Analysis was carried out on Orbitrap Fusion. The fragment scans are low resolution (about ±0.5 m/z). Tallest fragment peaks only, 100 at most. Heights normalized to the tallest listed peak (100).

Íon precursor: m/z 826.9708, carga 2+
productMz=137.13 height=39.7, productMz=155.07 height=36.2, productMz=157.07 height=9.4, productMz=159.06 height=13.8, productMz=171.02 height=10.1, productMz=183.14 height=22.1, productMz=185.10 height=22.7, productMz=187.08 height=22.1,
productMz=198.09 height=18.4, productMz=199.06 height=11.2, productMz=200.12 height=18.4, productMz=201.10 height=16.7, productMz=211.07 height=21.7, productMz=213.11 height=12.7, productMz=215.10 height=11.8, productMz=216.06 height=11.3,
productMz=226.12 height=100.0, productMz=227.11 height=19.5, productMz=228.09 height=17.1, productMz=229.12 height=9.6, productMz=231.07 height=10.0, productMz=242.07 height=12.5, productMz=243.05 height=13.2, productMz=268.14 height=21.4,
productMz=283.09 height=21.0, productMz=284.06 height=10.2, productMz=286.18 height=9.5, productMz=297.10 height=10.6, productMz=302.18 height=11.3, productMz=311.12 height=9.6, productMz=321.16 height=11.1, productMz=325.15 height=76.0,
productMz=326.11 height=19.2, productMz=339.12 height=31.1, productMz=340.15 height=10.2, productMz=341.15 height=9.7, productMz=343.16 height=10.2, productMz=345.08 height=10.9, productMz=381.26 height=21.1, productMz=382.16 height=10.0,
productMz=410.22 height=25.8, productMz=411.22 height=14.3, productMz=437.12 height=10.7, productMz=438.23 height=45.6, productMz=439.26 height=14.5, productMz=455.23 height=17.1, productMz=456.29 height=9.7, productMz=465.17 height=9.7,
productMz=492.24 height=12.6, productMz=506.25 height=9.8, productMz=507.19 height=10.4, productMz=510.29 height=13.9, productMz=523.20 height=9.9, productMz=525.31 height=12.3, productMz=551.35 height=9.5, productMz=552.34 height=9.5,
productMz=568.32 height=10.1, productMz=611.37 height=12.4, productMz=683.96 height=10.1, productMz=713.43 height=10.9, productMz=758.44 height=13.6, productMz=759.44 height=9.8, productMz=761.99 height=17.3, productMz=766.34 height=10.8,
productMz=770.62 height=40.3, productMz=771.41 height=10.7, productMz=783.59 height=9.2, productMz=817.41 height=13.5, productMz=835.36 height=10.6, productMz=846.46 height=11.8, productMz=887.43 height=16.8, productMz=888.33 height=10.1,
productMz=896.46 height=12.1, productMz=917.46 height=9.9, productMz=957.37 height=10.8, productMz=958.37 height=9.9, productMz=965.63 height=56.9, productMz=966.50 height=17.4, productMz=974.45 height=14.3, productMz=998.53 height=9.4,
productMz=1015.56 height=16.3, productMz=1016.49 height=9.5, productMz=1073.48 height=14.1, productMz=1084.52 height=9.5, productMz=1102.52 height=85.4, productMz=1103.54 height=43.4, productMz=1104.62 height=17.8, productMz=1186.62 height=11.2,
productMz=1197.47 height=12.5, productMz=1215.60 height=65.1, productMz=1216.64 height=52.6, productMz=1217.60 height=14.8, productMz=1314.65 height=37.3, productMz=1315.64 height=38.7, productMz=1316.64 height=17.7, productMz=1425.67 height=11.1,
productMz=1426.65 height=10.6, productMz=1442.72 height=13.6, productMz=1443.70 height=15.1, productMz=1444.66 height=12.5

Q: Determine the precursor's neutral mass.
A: M = (m/z − 1.00728) × 2 = 1651.927 Da.

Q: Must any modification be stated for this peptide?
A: Yes, this peptide carries a heavy SILAC label on K14.

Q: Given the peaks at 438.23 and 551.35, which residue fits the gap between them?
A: The distance between the peaks is 113.12, which fits the residue mass of leucine or isoleucine (L/I), 113.08.

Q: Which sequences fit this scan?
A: IPQVLSQEFTELLK(+8)
Certainty: 99%

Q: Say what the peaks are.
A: 137.13 is y1-H2O; 155.07 is y1; 183.14 is a2; 211.07 is b2; 268.14 is y2; 311.12 is a3; 321.16 is b3-H2O; 339.12 is b3; 381.26 is y3; 410.22 is a4; 438.23 is b4; 439.26 is b4 isotope; 492.24 is y4-H2O; 510.29 is y4; 551.35 is b5; 611.37 is y5; 758.44 is y6; 766.34 is b7; 770.62 is y13^2+; 887.43 is y7; 888.33 is y7 isotope; 1015.56 is y8; 1016.49 is y8 isotope; 1084.52 is y9-H2O; 1102.52 is y9; 1103.54 is y9 isotope; 1215.60 is y10; 1216.64 is y10 isotope; 1314.65 is y11; 1315.64 is y11 isotope; 1425.67 is y12-NH3; 1426.65 is y12-NH3 isotope; 1442.72 is y12; 1443.70 is y12 isotope

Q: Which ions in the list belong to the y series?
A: y1, y2, y3, y4, y5, y6, y7, y8, y9, y10, y11, y12 and y13.

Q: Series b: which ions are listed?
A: b2, b3, b4, b5 and b7.

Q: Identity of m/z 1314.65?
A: m/z 1314.65 is labelled y11, which refers to the last 11 residues (VLSQEFTELLK), charge 1+.